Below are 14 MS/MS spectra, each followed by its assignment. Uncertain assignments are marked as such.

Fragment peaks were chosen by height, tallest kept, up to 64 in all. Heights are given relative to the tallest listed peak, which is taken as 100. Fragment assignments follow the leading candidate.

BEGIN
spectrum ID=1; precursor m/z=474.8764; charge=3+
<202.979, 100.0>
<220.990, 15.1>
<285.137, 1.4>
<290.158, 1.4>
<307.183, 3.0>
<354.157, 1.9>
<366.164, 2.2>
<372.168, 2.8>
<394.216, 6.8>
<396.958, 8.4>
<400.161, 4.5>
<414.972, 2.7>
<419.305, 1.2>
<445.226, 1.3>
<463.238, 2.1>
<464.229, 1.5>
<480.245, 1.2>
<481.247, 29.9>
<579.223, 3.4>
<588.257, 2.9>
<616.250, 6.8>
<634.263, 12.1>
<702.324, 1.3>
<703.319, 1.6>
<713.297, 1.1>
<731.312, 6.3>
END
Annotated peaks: 579.223 [y5], 372.168 [b3 +SFH], 634.263 [b5 +FD], 731.312 [b6 +P], 366.164 [b6 2+], 307.183 [y3-H3PO4], 394.216 [y4-H3PO4], 481.247 [y5-H3PO4], 354.157 [b3-H2O], 616.250 [b5-H2O], 713.297 [b6-H2O], 703.319 [a6], 400.161 [int(HFD)]
Match: SFHFDPLSSGS[Phospho]R[Label:13C(6)]
Posterior probability: 60%
Other possibilities: SFHFDPLSS[Phospho]GSR[Label:13C(6)], 20%; SFHFDPLS[Phospho]SGSR[Label:13C(6)], 5%
Species: Homo sapiens

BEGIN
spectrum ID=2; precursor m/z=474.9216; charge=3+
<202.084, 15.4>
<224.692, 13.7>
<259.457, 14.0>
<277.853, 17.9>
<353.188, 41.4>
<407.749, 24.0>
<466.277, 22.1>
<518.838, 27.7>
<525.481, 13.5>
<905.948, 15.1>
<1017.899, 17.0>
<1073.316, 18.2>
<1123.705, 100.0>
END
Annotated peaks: 353.188 [y3 +GDR[Label:13C(6)]], 466.277 [y4 +I], 202.084 [b2 +SN], 518.838 [y9-H3PO4 2+], 1123.705 [y10-H3PO4]
Match: SNSLR[Label:13C(6)]LS[Phospho]LIGDR[Label:13C(6)]
Posterior probability: 70%

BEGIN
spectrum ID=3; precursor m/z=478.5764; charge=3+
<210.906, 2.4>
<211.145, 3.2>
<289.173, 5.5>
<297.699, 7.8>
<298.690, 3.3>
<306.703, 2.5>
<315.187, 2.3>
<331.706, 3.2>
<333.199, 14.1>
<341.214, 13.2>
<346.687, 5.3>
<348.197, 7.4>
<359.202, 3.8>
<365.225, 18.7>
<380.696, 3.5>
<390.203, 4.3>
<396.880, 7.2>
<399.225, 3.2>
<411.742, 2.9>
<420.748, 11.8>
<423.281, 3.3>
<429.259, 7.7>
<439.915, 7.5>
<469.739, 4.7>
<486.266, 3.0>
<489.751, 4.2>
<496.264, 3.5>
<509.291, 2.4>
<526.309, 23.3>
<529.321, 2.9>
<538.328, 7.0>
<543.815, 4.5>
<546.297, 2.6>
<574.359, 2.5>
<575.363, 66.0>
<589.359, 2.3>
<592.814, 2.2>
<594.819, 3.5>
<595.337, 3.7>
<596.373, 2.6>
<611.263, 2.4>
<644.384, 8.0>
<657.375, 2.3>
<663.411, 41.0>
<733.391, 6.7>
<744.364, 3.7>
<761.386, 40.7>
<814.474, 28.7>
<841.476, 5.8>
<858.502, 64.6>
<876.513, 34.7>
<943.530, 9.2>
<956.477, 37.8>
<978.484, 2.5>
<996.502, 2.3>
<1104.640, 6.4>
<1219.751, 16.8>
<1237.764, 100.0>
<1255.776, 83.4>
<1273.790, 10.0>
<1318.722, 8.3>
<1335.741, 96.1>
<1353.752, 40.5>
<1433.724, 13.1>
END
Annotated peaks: 365.225 [y3 +PSR[Label:13C(6)]], 575.363 [y5 +PL], 496.264 [y8 2+ +SR[Label:13C(6)]S[Phospho]], 346.687 [b5 2+], 348.197 [y3-NH3], 644.384 [y6-H3PO4], 297.699 [b5-H3PO4 2+], 761.386 [b6-H3PO4], 486.266 [b8-H3PO4 2+], 1433.724 [parent]
Match: R[Label:13C(6)]S[Phospho]LSR[Label:13C(6)]S[Phospho]PLPSR[Label:13C(6)]
Posterior probability: 70%
Other possibilities: R[Label:13C(6)]SLS[Phospho]R[Label:13C(6)]S[Phospho]PLPSR[Label:13C(6)], 30%
Species: Homo sapiens

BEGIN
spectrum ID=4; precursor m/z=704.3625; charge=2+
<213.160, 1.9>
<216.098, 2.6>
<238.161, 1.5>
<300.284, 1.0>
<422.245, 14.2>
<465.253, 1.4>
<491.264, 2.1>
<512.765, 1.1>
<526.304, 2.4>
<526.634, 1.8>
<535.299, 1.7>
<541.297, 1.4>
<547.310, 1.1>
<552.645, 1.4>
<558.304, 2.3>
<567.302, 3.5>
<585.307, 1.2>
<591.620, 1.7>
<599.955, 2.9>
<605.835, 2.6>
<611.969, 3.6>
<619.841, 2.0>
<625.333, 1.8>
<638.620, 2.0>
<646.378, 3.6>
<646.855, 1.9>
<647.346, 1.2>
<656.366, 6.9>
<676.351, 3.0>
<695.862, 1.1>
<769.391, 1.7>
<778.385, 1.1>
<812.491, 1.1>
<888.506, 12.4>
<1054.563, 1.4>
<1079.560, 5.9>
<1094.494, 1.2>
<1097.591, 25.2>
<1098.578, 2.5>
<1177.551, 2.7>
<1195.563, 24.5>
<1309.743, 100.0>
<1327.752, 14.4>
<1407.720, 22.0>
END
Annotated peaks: 238.161 [y2 +GR[Label:13C(6)]], 422.245 [y4 +PS], 1195.563 [y10], 213.160 [b2 +VL], 491.264 [y5-H3PO4], 465.253 [y8-H3PO4 2+], 1097.591 [y10-H3PO4], 1177.551 [y10-H2O], 605.835 [y11-H3PO4 2+], 888.506 [b8-H3PO4], 695.862 [parent-NH3 2+], 1407.720 [parent], 1098.578 [y10-H3PO4 13C]
Match: VLPAFR[Label:13C(6)]ES[Phospho]PSGR[Label:13C(6)]
Posterior probability: 99%
Modifications: a heavy SILAC label on R6, phosphorylation on S8 and a heavy SILAC label on R12; Monoisotopic mass: 1406.7110 Da; Precursor error: -0.4 ppm; Species: Homo sapiens

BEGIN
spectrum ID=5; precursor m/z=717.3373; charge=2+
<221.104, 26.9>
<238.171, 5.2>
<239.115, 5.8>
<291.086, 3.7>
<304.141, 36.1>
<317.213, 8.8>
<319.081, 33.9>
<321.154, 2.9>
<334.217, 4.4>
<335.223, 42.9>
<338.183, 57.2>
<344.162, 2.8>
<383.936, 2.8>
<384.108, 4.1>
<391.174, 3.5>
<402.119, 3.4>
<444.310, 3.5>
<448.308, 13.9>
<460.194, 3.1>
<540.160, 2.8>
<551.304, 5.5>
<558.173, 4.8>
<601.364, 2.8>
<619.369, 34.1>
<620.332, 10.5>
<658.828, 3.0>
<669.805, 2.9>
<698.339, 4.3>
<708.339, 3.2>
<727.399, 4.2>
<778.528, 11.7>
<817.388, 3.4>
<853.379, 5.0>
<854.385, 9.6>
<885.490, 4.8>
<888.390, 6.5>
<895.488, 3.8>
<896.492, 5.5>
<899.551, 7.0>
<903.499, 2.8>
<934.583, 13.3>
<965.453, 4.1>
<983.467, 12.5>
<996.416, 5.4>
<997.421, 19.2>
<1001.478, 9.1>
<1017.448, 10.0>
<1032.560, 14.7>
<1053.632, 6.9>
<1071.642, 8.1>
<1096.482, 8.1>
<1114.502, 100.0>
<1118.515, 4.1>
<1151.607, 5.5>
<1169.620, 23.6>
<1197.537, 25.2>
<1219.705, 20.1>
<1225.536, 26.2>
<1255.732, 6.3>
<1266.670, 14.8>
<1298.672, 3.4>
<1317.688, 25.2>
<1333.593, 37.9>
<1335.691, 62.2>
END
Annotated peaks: 238.171 [y2 +SK[Label:2H(4)]], 335.223 [y3 +P], 448.308 [y4 +L], 778.528 [y7 +PTK[Label:2H(4)]], 1032.560 [y9 +SS[Phospho]], 1169.620 [y10 +H], 1266.670 [y11 +P], 402.119 [b3 +S[Phospho]PH], 317.213 [y3-H2O], 934.583 [y9-H3PO4], 1071.642 [y10-H3PO4], 1151.607 [y10-H2O], 304.141 [b3-H3PO4], 384.108 [b3-H2O], 391.174 [b4-H3PO4], 558.173 [b5-H3PO4], 888.390 [b8-H3PO4], 1001.478 [b9-H3PO4], 708.339 [parent-H2O 2+], 444.310 [int(PTK[Label:2H(4)]L)]
Match: S[Phospho]PHSS[Phospho]PTK[Label:2H(4)]LPSK[Label:2H(4)]
Posterior probability: 90%
Other possibilities: S[Phospho]PHS[Phospho]SPTK[Label:2H(4)]LPSK[Label:2H(4)], 10%
Modifications: phosphorylation on S1, phosphorylation on S5, a SILAC label on K8 and a SILAC label on K12; Monoisotopic mass: 1432.6604 Da; Precursor error: -0.3 ppm; Species: Homo sapiens

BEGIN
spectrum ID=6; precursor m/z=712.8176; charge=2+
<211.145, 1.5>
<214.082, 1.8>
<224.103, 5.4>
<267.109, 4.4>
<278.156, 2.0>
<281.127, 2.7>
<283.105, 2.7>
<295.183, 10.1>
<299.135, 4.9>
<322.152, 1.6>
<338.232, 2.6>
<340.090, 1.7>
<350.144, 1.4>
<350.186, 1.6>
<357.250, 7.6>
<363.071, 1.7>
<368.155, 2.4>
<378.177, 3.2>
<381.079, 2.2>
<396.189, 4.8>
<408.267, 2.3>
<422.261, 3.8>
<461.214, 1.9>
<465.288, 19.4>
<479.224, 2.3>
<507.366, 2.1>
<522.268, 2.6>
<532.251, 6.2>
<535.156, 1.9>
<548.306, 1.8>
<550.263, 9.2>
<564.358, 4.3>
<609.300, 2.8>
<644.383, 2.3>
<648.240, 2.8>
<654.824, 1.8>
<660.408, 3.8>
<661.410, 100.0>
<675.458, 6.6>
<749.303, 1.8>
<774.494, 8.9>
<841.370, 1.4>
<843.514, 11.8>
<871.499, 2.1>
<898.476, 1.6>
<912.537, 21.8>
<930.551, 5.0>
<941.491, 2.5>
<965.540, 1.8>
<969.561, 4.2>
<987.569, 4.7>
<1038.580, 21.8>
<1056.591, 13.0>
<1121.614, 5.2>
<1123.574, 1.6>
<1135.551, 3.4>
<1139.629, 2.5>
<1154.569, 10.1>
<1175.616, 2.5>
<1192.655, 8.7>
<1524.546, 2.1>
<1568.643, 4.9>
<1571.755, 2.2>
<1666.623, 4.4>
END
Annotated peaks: 295.183 [y2 +NR[Label:13C(6)]], 408.267 [y3 +I], 465.288 [y4 +G], 564.358 [y5 +V], 661.410 [y6 +P], 774.494 [y7 +L], 941.491 [y8 +S[Phospho]], 340.090 [b3 +ATS[Phospho]], 278.156 [y2-NH3], 644.383 [y6-NH3], 843.514 [y8-H3PO4], 422.261 [y8-H3PO4 2+], 930.551 [y9-H3PO4], 987.569 [y10-H3PO4], 1154.569 [y11-H3PO4], 299.135 [b4-H3PO4], 211.145 [int(LP)]
Match: ATS[Phospho]GSS[Phospho]LPVGINR[Label:13C(6)]
Posterior probability: 75%
Other possibilities: AT[Phospho]SGSS[Phospho]LPVGINR[Label:13C(6)], 25%
Species: Homo sapiens

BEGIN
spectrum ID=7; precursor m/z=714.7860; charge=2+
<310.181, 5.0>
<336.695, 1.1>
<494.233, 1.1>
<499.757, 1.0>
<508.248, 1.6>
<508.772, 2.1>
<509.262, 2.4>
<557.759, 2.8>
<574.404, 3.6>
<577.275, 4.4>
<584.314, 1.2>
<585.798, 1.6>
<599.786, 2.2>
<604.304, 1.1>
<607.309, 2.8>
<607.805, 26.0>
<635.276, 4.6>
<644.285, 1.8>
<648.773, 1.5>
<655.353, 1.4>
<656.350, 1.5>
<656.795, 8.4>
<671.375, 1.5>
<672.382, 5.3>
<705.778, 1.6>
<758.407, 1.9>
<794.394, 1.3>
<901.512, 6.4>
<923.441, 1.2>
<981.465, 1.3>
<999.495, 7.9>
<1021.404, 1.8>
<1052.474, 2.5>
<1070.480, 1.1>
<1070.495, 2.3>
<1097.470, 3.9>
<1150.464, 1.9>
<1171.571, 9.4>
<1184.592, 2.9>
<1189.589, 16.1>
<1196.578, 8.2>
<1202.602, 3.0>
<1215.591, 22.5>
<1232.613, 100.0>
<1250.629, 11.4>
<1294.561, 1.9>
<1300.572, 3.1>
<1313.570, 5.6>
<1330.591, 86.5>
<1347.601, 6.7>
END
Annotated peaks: 310.181 [y2 +ER[Label:13C(6)]], 1097.470 [y7], 494.233 [b4], 656.350 [b5 +R[Label:13C(6)]], 508.248 [y4-H3PO4], 999.495 [y7-H3PO4], 557.759 [y8-H3PO4 2+], 1021.404 [b8-H3PO4], 1150.464 [b9-H3PO4], 705.778 [parent-H2O 2+]
Match: SEDR[Label:13C(6)]R[Label:13C(6)]S[Phospho]S[Phospho]EER[Label:13C(6)]
Posterior probability: 90%
Modifications: a heavy SILAC label on R4, a heavy SILAC label on R5, phosphorylation on S6, phosphorylation on S7 and a heavy SILAC label on R10; Monoisotopic mass: 1427.5578 Da; Precursor error: -0.2 ppm; Species: Homo sapiens

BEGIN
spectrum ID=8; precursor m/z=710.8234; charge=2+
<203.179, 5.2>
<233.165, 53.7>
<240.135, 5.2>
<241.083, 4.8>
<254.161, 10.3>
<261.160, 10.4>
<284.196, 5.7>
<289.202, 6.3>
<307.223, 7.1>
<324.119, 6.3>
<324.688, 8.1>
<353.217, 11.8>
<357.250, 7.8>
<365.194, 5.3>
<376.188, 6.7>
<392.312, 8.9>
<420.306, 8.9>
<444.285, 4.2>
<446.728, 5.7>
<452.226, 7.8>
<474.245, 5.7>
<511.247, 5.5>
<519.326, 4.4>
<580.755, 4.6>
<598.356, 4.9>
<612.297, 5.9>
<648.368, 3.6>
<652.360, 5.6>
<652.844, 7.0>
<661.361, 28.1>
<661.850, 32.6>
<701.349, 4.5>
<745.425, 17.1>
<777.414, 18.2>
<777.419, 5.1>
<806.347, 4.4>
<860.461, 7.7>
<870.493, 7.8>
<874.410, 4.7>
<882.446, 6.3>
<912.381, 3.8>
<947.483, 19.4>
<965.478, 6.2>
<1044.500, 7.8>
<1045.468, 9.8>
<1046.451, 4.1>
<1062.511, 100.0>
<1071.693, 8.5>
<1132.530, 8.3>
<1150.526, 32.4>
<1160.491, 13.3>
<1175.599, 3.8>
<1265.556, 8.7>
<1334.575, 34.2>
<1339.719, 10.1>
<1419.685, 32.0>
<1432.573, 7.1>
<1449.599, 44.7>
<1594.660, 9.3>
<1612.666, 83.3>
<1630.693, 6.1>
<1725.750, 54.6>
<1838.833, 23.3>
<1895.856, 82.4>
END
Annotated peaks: 1045.468 [y8], 1160.491 [y9 +D], 580.755 [y9 2+], 261.160 [b2 +FI], 376.188 [b3 +D], 598.356 [y5-H3PO4], 745.425 [y6-H3PO4], 860.461 [y7-H3PO4], 947.483 [y8-H3PO4], 474.245 [y8-H3PO4 2+], 1062.511 [y9-H3PO4], 1175.599 [y10-H3PO4], 233.165 [a2]
Match: FIDSDFSES[Phospho]K[Label:2H(4)]R[Label:13C(6)]
Posterior probability: 65%
Other possibilities: FIDSDFS[Phospho]ESK[Label:2H(4)]R[Label:13C(6)], 30%
Species: Homo sapiens

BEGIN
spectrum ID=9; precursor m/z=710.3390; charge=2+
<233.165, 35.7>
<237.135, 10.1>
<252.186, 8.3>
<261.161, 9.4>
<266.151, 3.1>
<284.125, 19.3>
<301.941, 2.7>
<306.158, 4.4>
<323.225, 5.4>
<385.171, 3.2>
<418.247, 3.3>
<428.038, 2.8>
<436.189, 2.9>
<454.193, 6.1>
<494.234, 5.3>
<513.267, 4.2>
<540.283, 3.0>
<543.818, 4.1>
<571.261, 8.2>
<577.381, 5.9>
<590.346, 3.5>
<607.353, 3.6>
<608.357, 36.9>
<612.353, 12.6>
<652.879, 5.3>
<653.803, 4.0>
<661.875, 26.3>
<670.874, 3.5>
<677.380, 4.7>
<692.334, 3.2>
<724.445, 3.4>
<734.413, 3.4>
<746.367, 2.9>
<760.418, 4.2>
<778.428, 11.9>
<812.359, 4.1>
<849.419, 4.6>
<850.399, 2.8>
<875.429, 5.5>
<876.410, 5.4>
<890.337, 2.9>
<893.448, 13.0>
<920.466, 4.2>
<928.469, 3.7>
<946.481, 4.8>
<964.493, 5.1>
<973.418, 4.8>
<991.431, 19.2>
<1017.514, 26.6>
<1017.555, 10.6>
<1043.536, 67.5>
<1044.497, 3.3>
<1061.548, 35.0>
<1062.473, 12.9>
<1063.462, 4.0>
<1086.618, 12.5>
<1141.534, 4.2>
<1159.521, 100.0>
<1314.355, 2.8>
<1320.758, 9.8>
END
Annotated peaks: 252.186 [y2 +TK[Label:2H(4)]], 323.225 [y3 +A], 608.357 [y6 +PST], 876.410 [y8 +TS[Phospho]], 991.431 [y9 +D], 1062.473 [y10 +A], 1159.521 [y11 +P], 653.803 [y12 2+ +F], 261.161 [b2 +LF], 590.346 [y6-H2O], 677.380 [y7-H3PO4], 778.428 [y8-H3PO4], 893.448 [y9-H3PO4], 973.418 [y9-H2O], 964.493 [y10-H3PO4], 1061.548 [y11-H3PO4], 571.261 [y11-H2O 2+], 233.165 [a2], 284.125 [int(PAD)], 385.171 [int(PADT)], 1063.462 [y10 13C]
Match: LFPADTS[Phospho]PSTATK[Label:2H(4)]
Posterior probability: 90%
Other possibilities: LFPADT[Phospho]SPSTATK[Label:2H(4)], 5%
Modifications: phosphorylation on S7 and a SILAC label on K13; Monoisotopic mass: 1418.6632 Da; Precursor error: +0.1 ppm; Species: Homo sapiens

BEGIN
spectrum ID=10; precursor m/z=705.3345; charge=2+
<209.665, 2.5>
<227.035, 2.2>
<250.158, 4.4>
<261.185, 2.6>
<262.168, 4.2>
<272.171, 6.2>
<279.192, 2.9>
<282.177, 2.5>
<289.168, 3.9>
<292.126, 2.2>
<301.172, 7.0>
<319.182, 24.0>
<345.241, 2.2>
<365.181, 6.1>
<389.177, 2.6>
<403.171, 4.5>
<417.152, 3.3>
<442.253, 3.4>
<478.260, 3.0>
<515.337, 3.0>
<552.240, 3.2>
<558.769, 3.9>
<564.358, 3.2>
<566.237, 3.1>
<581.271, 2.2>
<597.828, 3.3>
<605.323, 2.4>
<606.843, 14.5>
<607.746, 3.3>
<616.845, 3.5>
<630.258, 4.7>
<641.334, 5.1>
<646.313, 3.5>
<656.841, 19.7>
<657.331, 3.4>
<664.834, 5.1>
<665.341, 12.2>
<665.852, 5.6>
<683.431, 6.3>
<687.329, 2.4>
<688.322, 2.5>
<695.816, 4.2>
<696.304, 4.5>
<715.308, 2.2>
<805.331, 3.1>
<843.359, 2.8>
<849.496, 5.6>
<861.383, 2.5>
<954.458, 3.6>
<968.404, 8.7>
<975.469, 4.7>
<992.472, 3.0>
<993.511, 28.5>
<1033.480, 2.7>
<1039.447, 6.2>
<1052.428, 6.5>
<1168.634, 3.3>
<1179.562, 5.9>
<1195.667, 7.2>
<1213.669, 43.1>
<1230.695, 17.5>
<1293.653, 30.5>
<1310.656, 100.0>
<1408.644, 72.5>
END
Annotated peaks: 279.192 [y2 +QK[Label:2H(4)]], 442.253 [y3 +Y], 605.323 [y4 +Y], 993.511 [y8], 250.158 [b2 +R[Label:13C(6)]S], 417.152 [b3 +S[Phospho]], 805.331 [b7], 403.171 [b7 2+], 968.404 [b8 +Y], 566.237 [b9 2+ +Y], 630.258 [b10 2+ +Q], 261.185 [y2-H2O], 262.168 [y2-NH3], 319.182 [b3-H3PO4], 1033.480 [b9-H3PO4], 581.271 [b10-H3PO4 2+]
Match: R[Label:13C(6)]SS[Phospho]PPGHYYQK[Label:2H(4)]
Posterior probability: 95%
Modifications: a heavy SILAC label on R1, phosphorylation on S3 and a SILAC label on K11; Monoisotopic mass: 1408.6534 Da; Precursor error: +0.7 ppm; Species: Homo sapiens

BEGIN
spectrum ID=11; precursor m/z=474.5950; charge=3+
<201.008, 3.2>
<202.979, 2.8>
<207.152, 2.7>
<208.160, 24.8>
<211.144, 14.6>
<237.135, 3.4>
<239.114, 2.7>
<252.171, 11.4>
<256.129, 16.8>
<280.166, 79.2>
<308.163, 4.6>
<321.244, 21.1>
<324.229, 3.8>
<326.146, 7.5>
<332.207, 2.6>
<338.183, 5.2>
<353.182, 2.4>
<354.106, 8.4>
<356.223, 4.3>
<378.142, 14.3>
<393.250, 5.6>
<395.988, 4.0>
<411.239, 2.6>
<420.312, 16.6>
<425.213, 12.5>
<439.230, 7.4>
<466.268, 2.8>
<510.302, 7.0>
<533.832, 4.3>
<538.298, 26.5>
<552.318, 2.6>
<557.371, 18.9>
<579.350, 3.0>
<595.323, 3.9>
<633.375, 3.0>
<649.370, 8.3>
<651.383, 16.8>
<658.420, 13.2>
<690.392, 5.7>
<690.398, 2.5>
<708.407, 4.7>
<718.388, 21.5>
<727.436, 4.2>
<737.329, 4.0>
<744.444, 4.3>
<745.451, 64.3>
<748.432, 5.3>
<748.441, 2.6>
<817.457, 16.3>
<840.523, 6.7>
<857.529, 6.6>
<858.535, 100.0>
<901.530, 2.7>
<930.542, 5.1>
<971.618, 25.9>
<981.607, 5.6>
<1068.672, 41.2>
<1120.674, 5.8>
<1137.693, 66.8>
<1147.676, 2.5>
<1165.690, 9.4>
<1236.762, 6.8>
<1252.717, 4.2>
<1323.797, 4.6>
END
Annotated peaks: 208.160 [y2 +GK[Label:2H(4)]], 321.244 [y3 +L], 420.312 [y4 +V], 557.371 [y5 +H], 658.420 [y6 +T], 745.451 [y7 +S], 858.535 [y8 +L], 971.618 [y9 +L], 1068.672 [y10 +P], 354.106 [b3 +SVS[Phospho]], 727.436 [y7-H2O], 840.523 [y8-H2O], 1137.693 [y11-H3PO4], 1236.762 [y12-H3PO4], 256.129 [b3-H3PO4], 353.182 [b4-H3PO4], 466.268 [b5-H3PO4], 579.350 [b6-H3PO4], 211.144 [int(PL)], 237.135 [int(HV)], 239.114 [int(TH)], 324.229 [int(PLL)], 326.146 [int(STH)], 338.183 [int(THV)], 378.142 [int(S[Phospho]PL)], 425.213 [int(STHV)], 439.230 [int(LSTH)], 649.370 [int(PLLSTH)]
Match: SVS[Phospho]PLLSTHVLGK[Label:2H(4)]
Posterior probability: 50%
Other possibilities: S[Phospho]VSPLLSTHVLGK[Label:2H(4)], 45%
Species: Homo sapiens

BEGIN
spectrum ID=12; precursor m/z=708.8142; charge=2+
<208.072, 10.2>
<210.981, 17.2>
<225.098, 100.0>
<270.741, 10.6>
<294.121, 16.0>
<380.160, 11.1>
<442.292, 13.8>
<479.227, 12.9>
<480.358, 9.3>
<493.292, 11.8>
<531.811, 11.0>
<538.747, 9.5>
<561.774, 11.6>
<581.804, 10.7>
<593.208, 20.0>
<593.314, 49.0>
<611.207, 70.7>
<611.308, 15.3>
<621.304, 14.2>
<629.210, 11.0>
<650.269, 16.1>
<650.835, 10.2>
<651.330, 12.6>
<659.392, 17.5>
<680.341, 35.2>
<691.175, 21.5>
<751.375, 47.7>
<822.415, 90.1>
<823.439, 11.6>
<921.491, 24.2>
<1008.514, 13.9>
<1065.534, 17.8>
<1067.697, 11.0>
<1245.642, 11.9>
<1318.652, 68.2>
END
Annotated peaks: 593.314 [y7], 680.341 [y8 +S], 751.375 [y9 +A], 822.415 [y10 +A], 921.491 [y11 +V], 1008.514 [y12 +S], 1065.534 [y13 +G], 581.804 [y14 2+ +P], 479.227 [y6-NH3]
Match: SS[Phospho]PGSVAASPSGGGGR[Label:13C(6)]
Posterior probability: 60%
Other possibilities: S[Phospho]SPGSVAASPSGGGGR[Label:13C(6)], 40%
Species: Homo sapiens

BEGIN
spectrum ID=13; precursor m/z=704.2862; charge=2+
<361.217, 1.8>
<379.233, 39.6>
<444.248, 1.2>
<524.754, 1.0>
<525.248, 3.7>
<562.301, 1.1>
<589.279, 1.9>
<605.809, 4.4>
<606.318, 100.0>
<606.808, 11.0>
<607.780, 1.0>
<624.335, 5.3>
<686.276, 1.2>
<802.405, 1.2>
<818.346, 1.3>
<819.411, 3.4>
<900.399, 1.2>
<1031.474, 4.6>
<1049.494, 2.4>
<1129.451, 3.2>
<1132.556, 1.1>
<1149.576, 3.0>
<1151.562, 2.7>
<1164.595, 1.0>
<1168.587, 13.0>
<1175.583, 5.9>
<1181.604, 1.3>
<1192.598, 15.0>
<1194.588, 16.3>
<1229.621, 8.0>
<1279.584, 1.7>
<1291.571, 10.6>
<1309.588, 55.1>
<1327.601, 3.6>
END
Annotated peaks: 525.248 [y4], 818.346 [y7-H3PO4], 900.399 [b7-H3PO4], 1129.451 [b9-H3PO4]
Match: R[Label:13C(6)]S[Phospho]R[Label:13C(6)]SHS[Phospho]DNDR[Label:13C(6)]
Posterior probability: 55%
Other possibilities: R[Label:13C(6)]S[Phospho]R[Label:13C(6)]S[Phospho]HSDNDR[Label:13C(6)], 25%; R[Label:13C(6)]SR[Label:13C(6)]S[Phospho]HS[Phospho]DNDR[Label:13C(6)], 10%
Species: Homo sapiens

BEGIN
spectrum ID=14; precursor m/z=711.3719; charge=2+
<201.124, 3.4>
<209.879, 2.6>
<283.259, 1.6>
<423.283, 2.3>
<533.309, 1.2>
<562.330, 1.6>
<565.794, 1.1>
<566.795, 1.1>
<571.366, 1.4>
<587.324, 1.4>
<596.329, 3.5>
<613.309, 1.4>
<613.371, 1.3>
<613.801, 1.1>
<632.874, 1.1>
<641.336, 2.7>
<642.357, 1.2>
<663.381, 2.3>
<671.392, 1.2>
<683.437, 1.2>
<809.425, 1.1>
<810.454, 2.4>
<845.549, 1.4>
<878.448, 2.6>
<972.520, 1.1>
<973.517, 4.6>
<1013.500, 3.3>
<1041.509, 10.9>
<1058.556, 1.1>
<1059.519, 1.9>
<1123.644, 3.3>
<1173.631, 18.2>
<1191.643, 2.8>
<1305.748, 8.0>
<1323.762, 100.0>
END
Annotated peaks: 283.259 [y2 +K[Label:2H(4)]K[Label:2H(4)]], 1058.556 [y8], 201.124 [b2 +SL], 641.336 [b5 +YDR[Label:13C(6)]], 809.425 [b7 +PA], 683.437 [y6-H3PO4], 845.549 [y7-H3PO4], 423.283 [y7-H3PO4 2+], 1123.644 [y9-H3PO4], 562.330 [y9-H3PO4 2+], 878.448 [b8-H3PO4], 1041.509 [b9-H3PO4], 1173.631 [b10-H3PO4], 587.324 [b10-H3PO4 2+]
Match: SLYDR[Label:13C(6)]PAS[Phospho]YK[Label:2H(4)]K[Label:2H(4)]
Posterior probability: 99%
Modifications: a heavy SILAC label on R5, phosphorylation on S8, a SILAC label on K10 and a SILAC label on K11; Monoisotopic mass: 1420.7299 Da; Precursor error: -0.4 ppm; Species: Homo sapiens

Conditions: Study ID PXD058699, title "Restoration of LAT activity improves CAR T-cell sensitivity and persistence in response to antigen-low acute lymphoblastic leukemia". The analysed material came from Homo sapiens. Cleaved with trypsin. Spectra from Q Exactive HF-X. These are deconvoluted peaks, so an ion of higher charge, the precursor included, can appear at its 1+ m/z.